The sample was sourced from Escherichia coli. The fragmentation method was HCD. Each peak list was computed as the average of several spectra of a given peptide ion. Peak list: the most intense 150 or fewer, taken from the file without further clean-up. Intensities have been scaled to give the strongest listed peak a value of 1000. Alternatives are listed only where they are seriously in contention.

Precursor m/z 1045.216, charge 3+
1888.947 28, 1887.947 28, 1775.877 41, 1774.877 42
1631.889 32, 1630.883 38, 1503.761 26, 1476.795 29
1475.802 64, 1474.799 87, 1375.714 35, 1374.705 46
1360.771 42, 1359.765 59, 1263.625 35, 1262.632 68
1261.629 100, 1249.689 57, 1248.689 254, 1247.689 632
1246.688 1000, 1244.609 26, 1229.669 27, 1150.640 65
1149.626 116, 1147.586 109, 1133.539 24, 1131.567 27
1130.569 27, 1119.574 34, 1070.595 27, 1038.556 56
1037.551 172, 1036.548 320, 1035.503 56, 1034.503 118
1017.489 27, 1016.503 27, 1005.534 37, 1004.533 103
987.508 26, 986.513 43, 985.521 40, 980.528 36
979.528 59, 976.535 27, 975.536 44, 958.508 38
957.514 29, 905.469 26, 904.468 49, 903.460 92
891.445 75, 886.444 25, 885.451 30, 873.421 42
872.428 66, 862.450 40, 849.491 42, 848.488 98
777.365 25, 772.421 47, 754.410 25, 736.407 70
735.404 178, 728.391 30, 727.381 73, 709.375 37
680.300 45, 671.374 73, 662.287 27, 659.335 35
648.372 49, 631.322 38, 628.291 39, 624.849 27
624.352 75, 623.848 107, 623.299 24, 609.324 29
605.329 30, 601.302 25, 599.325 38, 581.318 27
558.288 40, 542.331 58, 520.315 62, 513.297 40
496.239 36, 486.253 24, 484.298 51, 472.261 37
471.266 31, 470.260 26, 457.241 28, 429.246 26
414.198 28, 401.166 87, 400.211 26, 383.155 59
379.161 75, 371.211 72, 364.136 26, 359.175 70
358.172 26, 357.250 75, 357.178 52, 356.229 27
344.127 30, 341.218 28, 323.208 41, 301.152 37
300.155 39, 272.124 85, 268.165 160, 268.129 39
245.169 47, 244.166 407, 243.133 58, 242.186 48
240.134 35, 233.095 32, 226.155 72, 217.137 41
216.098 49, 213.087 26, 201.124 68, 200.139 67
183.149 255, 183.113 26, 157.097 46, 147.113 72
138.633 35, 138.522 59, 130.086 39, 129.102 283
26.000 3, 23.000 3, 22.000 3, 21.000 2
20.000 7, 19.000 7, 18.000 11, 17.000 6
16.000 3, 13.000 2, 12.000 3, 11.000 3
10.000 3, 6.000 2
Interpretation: IKNSVETMMLNLEGVDIPLGMISQYLPK
Reliability: 99%
Monoisotopic mass: 3132.6273 Da; Residues whose order the peaks leave open: I1-K2, S4-V5, G14-V15
Interpreted peaks:
| m/z | ion |
|---|---|
| 129.102 | y1-H2O |
| 130.086 | y1-NH3 |
| 147.113 | y1 |
| 157.097 | internal GV |
| 183.113 | internal IS-H2O |
| 201.124 | internal IS |
| 216.098 | internal SQ |
| 226.155 | y2-H2O |
| 233.095 | internal TM |
| 242.186 | b2 |
| 243.133 | internal LE |
| 244.166 | y2 |
| 245.169 | y2 M+1 |
| 268.165 | internal PLG |
| 272.124 | internal GVD |
| 300.155 | internal LEG |
| 301.152 | internal NSV |
| 341.218 | internal LNL |
| 356.229 | b3 |
| 357.178 | internal NLE |
| 357.250 | y3 |
| 359.175 | internal MLN |
| 364.136 | internal TMM |
| 379.161 | internal SQY |
| 401.166 | internal EGVD |
| 414.198 | internal NLEG |
| 429.246 | internal KNSV |
| 470.260 | internal LNLE |
| 472.261 | internal MLNL |
| 520.315 | y4 |
| 542.331 | b5 |
| 599.325 | internal PLGMIS |
| 623.848 | y11++ |
| 624.352 | y11++ M+1 |
| 624.849 | y11++ M+2 |
| 631.322 | b11++ |
| 648.372 | y5 |
| 671.374 | b6 |
| 735.404 | y6 |
| 736.407 | y6 M+1 |
| 754.410 | b7-H2O |
| 772.421 | b7 |
| 848.488 | y7 |
| 849.491 | y7 M+1 |
| 885.451 | b8-H2O |
| 886.444 | b8-H2O M+1 |
| 903.460 | b8 |
| 904.468 | b8 M+1 |
| 905.469 | b8 M+2 |
| 979.528 | y8 |
| 980.528 | y8 M+1 |
| 985.521 | y18-NH3++ |
| 1034.503 | b9 |
| 1035.503 | b9 M+1 |
| 1036.548 | y9 |
| 1037.551 | y9 M+1 |
| 1038.556 | y9 M+2 |
| 1130.569 | b10-NH3 |
| 1131.567 | b10-NH3 M+1 |
| 1147.586 | b10 |
| 1149.626 | y10 |
| 1150.640 | y10 M+1 |
| 1229.669 | y11-NH3 |
| 1244.609 | b11-NH3 |
| 1246.688 | y11 |
| 1247.689 | y11 M+1 |
| 1248.689 | y11 M+2 |
| 1249.689 | y11 M+3 |
| 1261.629 | b11 |
| 1262.632 | b11 M+1 |
| 1263.625 | b11 M+2 |
| 1359.765 | y12 |
| 1360.771 | y12 M+1 |
| 1374.705 | b12 |
| 1375.714 | b12 M+1 |
| 1474.799 | y13 |
| 1475.802 | y13 M+1 |
| 1476.795 | y13 M+2 |
| 1503.761 | b13 |
| 1630.883 | y15 |
| 1631.889 | y15 M+1 |
| 1774.877 | b16 |
| 1775.877 | b16 M+1 |
| 1887.947 | b17 |
| 1888.947 | b17 M+1 |